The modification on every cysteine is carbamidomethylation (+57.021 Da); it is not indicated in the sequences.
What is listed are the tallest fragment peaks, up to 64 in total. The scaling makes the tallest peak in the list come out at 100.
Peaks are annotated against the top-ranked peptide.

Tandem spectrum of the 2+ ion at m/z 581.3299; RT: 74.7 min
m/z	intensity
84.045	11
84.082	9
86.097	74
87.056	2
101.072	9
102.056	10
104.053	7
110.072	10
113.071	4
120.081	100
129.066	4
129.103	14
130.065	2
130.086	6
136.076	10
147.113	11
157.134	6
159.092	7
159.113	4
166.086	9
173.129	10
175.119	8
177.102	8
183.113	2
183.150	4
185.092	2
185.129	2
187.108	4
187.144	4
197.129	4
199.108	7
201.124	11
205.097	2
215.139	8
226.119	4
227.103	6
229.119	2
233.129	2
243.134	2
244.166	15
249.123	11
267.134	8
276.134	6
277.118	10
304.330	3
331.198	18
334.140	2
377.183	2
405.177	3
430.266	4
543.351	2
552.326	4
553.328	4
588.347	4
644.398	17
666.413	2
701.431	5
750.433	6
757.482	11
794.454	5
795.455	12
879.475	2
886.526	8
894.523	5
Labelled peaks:
147.11	y1 +K
244.17	y2 +P
331.20	y3 +S
430.27	y4 +V
543.35	y5 +L
644.40	y6 +T
757.48	y7 +I
886.53	y8 +E
129.07	b2 +AG
276.13	b3 +F
405.18	b4 +E
129.10	y1-H2O
130.09	y1-NH3
101.07	a2
377.18	a4
159.11	VS-CO internal
177.10	GF-CO internal
185.09	SP internal
187.11	VS internal
187.14	IT-CO internal
197.13	IT-H2O internal
205.10	GF internal
215.14	IT internal
243.13	EI internal
249.12	FE-CO internal
277.12	FE internal
334.14	GFE internal
84.05	immonium E-H2O
84.08	immonium K-NH3
86.10	immonium L/I
102.06	immonium E
120.08	immonium F
What it could be:
1) AGFEITLVSPK, 0.99
Modified residues: none
Precursor error: +1.0 ppm
Matched intensity: 69%
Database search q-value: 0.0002
Measured neutral mass: 1160.645 Da
Residues whose order the peaks leave open: A1-G2

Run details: Protease for the digest: trypsin. The peptides were measured on Q Exactive.